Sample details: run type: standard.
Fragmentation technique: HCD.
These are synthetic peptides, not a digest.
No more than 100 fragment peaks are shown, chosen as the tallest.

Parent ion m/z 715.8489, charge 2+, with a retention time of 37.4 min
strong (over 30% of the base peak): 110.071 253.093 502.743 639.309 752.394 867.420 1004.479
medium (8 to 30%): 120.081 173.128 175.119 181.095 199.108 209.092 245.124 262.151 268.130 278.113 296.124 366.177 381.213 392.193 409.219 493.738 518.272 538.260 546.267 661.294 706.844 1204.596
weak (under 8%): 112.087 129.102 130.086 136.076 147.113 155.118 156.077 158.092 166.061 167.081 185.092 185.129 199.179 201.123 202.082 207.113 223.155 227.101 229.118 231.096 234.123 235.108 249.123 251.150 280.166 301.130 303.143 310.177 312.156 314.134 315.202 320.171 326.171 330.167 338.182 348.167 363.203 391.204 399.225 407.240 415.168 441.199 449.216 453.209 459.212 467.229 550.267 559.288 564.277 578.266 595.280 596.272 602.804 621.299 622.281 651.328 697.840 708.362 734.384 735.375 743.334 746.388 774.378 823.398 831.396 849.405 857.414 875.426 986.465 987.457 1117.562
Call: EPSLHDLTEFSR (0.99)
Formula: C62H95N17O22
Calculated monoisotopic mass: 1429.6838 Da
Mass error: -0.4 ppm
Order not shown by the fragments: none
Peaks accounted for:
- 867.420: y(7)
- 752.394: y(6)
- 110.071: H immonium
- 1004.479: y(8)
- 502.743: y(8)(2+)
- 639.309: y(5)
- 253.093: int(HD)
- 409.219: y(3)
- 661.294: b(6)-H2O
- 175.119: y(1)
- 296.124: b(3)-H2O
- 706.844: parent-H2O(2+)
- 120.081: F immonium
- 546.267: b(5)-H2O
- 209.092: b(2)-H2O
- 173.128: int(SL-CO)
- 538.260: y(4)
- 1204.596: y(10)
- 366.177: int(LHD)
- 199.108: a(2)
- 245.124: y(2)-NH3
- 262.151: y(2)
- 392.193: y(3)-NH3
- 493.738: y(8)-H2O(2+)
- 251.150: int(LH)
- 158.092: y(1)-NH3
- 651.328: y(11)(2+)
- 1117.562: y(9)
- 185.092: int(PS)
- 849.405: y(7)-H2O
- 987.457: y(8)-NH3
- 207.113: int(FS-CO)
- 774.378: b(7)-H2O
- 986.465: y(8)-H2O
- 338.182: int(SLH)
- 453.209: int(SLHD)
- 314.134: b(3)
- 734.384: y(6)-H2O
- 223.155: int(LH-CO)
- 559.288: y(9)(2+)
- 602.804: y(10)(2+)
- 320.171: int(SLH-H2O)
- 231.096: int(TE)
- 112.087: R-NH3 immonium
- 227.101: b(2)
- 167.081: int(PS-H2O)
- 235.108: int(FS)
- 312.156: int(DLT-H2O)
- 459.212: int(DLTE)
- 201.123: int(SL)
- 229.118: int(DL)
- 330.167: int(DLT)
- 622.281: y(5)-NH3
- 875.426: b(8)-H2O
- 621.299: y(5)-H2O
- 564.277: b(5)